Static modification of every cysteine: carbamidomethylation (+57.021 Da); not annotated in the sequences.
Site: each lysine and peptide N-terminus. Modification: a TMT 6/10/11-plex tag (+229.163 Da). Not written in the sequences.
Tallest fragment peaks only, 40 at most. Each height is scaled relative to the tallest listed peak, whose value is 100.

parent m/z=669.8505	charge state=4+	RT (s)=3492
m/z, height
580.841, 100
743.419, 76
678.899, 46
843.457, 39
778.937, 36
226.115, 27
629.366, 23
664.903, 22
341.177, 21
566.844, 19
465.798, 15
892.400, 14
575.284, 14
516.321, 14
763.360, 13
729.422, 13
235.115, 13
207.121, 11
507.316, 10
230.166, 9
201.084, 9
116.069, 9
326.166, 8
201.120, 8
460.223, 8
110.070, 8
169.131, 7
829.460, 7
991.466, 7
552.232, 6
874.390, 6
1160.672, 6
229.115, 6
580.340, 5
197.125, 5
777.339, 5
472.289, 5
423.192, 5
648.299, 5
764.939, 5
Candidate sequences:
  LETKTEPVEAEVESTPHPQP (confidence 99%)
Mods: only the fixed ones
Neutral mass: 2675.373 Da
Specificity: one end was not made by the enzyme
Residues the ladder does not order: L1-E2, T3-K4, S14-T15, P16-H17, P18-Q19
Explained peaks: [(110.07, "immonium H"), (116.07, "y1"), (169.13, "PV-CO internal"), (197.13, "PV internal"), (201.08, "EA internal"), (201.12, "VE-CO internal"), (207.12, "PH-CO internal"), (226.12, "y2-H2O"), (229.12, "VE internal"), (230.17, "cleaved tag"), (235.12, "PH internal"), (326.17, "EPV internal"), (341.18, "y3"), (423.19, "STPH internal"), (460.22, "y4-H2O"), (465.80, "b4²⁺"), (472.29, "b2"), (507.32, "b5-H2O²⁺"), (516.32, "b5²⁺"), (575.28, "y5"), (580.84, "b6²⁺"), (629.37, "b7²⁺"), (678.90, "b8²⁺"), (743.42, "b9²⁺"), (763.36, "y7"), (778.94, "b10²⁺"), (843.46, "b11²⁺"), (874.39, "y8-H2O"), (892.40, "y8"), (991.47, "y9"), (1160.67, "b6")]

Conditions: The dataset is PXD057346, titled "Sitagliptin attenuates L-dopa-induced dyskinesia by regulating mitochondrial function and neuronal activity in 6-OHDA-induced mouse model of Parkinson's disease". Sample from Mus musculus. Sample conditions: run type: fraction series; material: striatum; mixed conditions: vehicle + L-dopa and sitagliptin + L-dopa; fraction: fraction 03. Proteins were subjected to digestion with trypsin. Fragmentation by HCD; spectra measured on Orbitrap Exploris 240.